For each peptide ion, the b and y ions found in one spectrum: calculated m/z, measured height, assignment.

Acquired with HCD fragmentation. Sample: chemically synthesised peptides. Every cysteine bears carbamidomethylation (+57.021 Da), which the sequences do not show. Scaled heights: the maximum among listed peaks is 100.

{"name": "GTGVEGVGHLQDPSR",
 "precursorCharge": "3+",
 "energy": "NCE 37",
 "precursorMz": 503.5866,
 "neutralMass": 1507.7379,
 "msms": {"159.076": [11, "b2"], "175.119": [10, "y1"], "180.106": [1, "y3 2+"], "216.098": [3, "b3"], "262.151": [1, "y2"], "315.166": [2, "b4"], "359.204": [100, "y3"], "426.720": [12, "y7 2+"], "444.209": [1, "b5"], "454.235": [1, "b10 2+"], "455.230": [15, "y8 2+"], "474.231": [7, "y4"], "504.765": [4, "y9 2+"], "533.275": [15, "y10 2+"], "597.797": [10, "y11 2+"], "602.289": [18, "y5"], "647.331": [2, "y12 2+"], "675.842": [3, "y13 2+"], "715.373": [23, "y6"], "726.365": [1, "y14 2+"], "794.379": [1, "b9"], "852.432": [4, "y7"], "909.454": [13, "y8"], "1008.522": [1, "y9"], "1065.544": [2, "y10"], "1194.586": [1, "y11"]}}

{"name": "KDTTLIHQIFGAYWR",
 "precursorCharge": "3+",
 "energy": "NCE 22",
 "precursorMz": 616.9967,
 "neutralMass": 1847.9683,
 "msms": {"175.119": [9, "y1"], "400.198": [6, "y6 2+"], "405.229": [27, "b7 2+"], "469.259": [88, "b8 2+"], "520.769": [14, "y8 2+"], "524.262": [13, "y3"], "525.801": [100, "b9 2+"], "559.309": [7, "b5"], "589.299": [49, "y9 2+"], "599.335": [47, "b10 2+"], "645.841": [8, "y10 2+"], "652.320": [41, "y5"], "663.364": [10, "b12 2+"], "672.393": [17, "b6"], "702.383": [9, "y11 2+"], "744.896": [17, "b13 2+"], "799.389": [76, "y6"], "803.430": [49, "y13 2+"], "809.452": [20, "b7"], "860.944": [82, "y14 2+"], "912.473": [37, "y7"], "1040.531": [14, "y8"]}}

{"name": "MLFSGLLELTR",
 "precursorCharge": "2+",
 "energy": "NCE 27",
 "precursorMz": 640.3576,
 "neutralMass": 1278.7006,
 "msms": {"175.119": [3, "y1"], "245.132": [66, "b2"], "276.167": [6, "y2"], "316.192": [1, "y5 2+"], "389.251": [8, "y3"], "392.200": [14, "b3"], "444.761": [1, "y8 2+"], "479.232": [4, "b4"], "518.293": [32, "y4"], "518.295": [32, "y9 2+"], "536.254": [3, "b5"], "574.837": [2, "y10 2+"], "631.377": [32, "y5"], "649.338": [4, "b6"], "744.461": [10, "y6"], "762.422": [1, "b7"], "801.483": [41, "y7"], "888.515": [69, "y8"], "891.464": [1, "b8"], "1004.549": [1, "b9"], "1035.583": [100, "y9"], "1148.667": [9, "y10"]}}